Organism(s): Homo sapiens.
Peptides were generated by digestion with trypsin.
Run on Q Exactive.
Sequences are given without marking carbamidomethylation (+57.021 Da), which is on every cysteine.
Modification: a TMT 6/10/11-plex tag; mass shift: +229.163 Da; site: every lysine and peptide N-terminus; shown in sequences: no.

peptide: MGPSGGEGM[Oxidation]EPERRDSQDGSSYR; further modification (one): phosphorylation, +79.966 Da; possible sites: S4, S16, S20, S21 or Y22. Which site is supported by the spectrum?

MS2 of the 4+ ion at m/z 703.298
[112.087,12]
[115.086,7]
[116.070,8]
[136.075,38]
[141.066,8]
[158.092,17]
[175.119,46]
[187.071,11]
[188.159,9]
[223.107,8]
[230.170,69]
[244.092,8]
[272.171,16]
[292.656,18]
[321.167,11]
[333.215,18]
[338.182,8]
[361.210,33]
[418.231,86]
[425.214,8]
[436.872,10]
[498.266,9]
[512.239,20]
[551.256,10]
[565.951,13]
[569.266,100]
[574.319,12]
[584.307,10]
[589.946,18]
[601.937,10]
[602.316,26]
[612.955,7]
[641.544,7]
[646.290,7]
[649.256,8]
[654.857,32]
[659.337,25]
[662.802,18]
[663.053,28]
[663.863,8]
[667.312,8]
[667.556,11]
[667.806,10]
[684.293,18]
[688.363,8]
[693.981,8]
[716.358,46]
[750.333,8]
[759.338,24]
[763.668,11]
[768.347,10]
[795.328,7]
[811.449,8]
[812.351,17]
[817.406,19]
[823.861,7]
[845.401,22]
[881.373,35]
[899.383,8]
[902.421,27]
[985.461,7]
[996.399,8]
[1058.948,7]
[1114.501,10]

The site that agrees with y5 at 569.266, y6 at 684.293 and y7 at 812.351 is S16 and not S20. Evidence: y5 at 569.266, y6 at 684.293 and y7 at 812.351. Fits S16. Does not fit S21. When tested against y5 at 569.266, y6 at 684.293 and y7 at 812.351, the placement at S16 holds and the placement at Y22 does not. The site turns out to be S16: MGPSGGEGM[Oxidation]EPERRDS[Phospho]QDGSSYR.

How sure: confident, 98%
Peak assignments: 569.266 (y5), 418.231 (b2), 230.170 (intact tag), 716.358 (b6), 175.119 (y1), 136.075 (immonium Y), 361.210 (b1), 902.421 (b8), 602.316 (b4), 659.337 (b5), 845.401 (b7), 817.406 (a7), 333.215 (a1), 684.293 (y6), 158.092 (y1-NH3), 812.351 (y7), 574.319 (a4), 112.087 (immonium R-NH3), 187.071 (int(GE)), 584.307 (b4-H2O), 1114.501 (b10-CH4SO), 551.256 (y5-H2O), 338.182 (y2), 425.214 (y3), 688.363 (a6), 244.092 (int(QD)), 996.399 (y9-H3PO4), 985.461 (b9-CH4SO), 795.328 (y7-NH3)